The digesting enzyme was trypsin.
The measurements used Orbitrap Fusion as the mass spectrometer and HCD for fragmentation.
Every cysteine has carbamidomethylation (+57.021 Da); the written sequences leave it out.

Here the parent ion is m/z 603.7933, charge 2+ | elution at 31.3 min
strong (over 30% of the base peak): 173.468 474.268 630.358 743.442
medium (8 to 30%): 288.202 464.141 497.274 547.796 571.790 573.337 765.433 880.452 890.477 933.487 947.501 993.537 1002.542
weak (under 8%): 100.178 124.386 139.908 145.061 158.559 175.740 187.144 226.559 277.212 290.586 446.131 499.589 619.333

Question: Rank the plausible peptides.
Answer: DGSGM[Oxidation]IGVGELR
Posterior probability: 99%
Close rivals: none close

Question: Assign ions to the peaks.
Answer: a2+ (145.061) | y2+ (288.202) | b5-H2O+ (446.131) | b5+ (464.141) | y4+ (474.268) | y5+ (573.337) | y6+ (630.358) | y7+ (743.442) | y8+ (890.477) | y9+ (947.501)

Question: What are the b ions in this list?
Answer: b5.